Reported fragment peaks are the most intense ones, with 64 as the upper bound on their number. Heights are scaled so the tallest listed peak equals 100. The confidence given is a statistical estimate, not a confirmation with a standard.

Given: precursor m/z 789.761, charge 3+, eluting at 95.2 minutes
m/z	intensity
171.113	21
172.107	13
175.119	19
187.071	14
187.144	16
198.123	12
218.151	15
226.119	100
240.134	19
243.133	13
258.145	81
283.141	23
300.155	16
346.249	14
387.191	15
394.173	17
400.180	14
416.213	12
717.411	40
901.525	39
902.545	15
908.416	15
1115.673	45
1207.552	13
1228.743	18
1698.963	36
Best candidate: SGLEGPQPSSQALTLLAELEKAK (prob. 0.90)
Modified residues: none | Formula: C103H175N27O36 | Monoisotopic mass: 2366.2693 Da | Bond coverage: 9 of 22 | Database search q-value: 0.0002 | Observed mass: 2366.261 Da | Order not fixed by the main ion series: S1-L3, G5-Q7, P8-A12, T14-L15, L16-A17, E18-E20, A22-K23
Peak labels:
int GL: 171.113
int EG: 187.071
int PQ-CO: 198.123
y2: 218.151
int PQ: 226.119
b3-H2O: 240.134
int LE: 243.133
b3: 258.145
int GPQ: 283.141
int GLE: 300.155
y3: 346.249
b4: 387.191
int QPSS: 400.180
y6: 717.411
y8: 901.525
y10: 1115.673
y11: 1228.743
y16: 1698.963

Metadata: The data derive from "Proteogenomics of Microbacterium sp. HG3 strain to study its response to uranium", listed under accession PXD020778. The origin of the sample is Microbacterium sp. Recorded for this sample: strain: HG3. Protease for the digest: trypsin. For these measurements the instrument was Q Exactive HF.